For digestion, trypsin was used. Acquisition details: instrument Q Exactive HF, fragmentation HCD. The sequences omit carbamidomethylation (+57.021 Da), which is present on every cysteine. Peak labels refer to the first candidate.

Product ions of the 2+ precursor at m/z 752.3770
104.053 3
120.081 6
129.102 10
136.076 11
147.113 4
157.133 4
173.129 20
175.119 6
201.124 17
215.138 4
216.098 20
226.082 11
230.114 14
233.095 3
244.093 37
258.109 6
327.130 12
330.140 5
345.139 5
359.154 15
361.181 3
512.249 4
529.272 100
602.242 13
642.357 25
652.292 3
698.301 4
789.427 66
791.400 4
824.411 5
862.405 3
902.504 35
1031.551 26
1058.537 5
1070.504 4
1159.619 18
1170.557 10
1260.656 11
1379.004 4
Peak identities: 175.119 = y1, 361.181 = y3, 529.272 = y5, 642.357 = y6, 789.427 = y7, 902.504 = y8, 1031.551 = y9, 1159.619 = y10, 1260.656 = y11, 244.093 = b2, 345.139 = b3, 602.242 = b5, 512.249 = y5-NH3, 226.082 = b2-H2O, 327.130 = b3-H2O, 698.301 = b6-NH3, 216.098 = a2, 230.114 = int. TQ, 258.109 = int. QE, 359.154 = int. ETQ, 120.081 = immonium F
Best hit: NETQEIFIPAGER
Estimated confidence: confident, 99%
Other contenders: none in contention
Mods: none
Monoisotopic mass: 1502.7365 Da
Mass error: +1.9 ppm
Intensity explained: 79%
Cleavages seen: 9 of 12
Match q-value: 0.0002
Measured neutral mass: 1502.739 Da
Residues the ladder does not order: N1-E2, P9-A10, G11-E12